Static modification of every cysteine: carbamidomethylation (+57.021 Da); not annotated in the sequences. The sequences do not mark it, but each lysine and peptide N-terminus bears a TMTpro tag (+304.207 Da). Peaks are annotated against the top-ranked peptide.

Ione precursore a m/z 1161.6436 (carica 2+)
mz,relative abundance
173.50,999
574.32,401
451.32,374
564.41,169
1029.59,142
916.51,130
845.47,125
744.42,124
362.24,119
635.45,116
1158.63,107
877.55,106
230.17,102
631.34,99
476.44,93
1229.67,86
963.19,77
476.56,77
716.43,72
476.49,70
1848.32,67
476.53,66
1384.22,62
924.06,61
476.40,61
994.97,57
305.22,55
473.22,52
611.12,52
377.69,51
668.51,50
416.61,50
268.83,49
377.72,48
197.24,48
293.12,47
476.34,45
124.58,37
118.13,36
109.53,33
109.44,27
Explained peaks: [(451.32, "y1+ +K"), (564.41, "y2+ +I"), (635.45, "y3+ +A"), (877.55, "y5+ +NQ"), (362.24, "b1+ +G"), (574.32, "b3+ +PD"), (631.34, "b4+ +G"), (744.42, "b5+ +L"), (845.47, "b6+ +T"), (916.51, "b7+ +A"), (1029.59, "b8+ +L"), (1158.63, "b9+ +E"), (1229.67, "b10+ +A"), (716.43, "a5+"), (305.22, "intact tag")]
Putative peptide: GPDGLTALEATDNQAIK
Confidence: 99%
Modifications: only the fixed ones
Calculated monoisotopic mass: 2321.2724 Da
Precursor error: +0.1 ppm
Bonds covered: 13 of 16
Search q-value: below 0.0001
Protein: Myotrophin (Mtpn, P62774)
Location: 98-114
Organism: Mus musculus

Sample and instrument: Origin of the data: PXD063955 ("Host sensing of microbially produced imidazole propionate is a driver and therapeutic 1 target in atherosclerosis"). Sample organism: Mus musculus. The enzyme used for digestion was trypsin. Mass spectrometer: Orbitrap Fusion. Fragmentation method: HCD.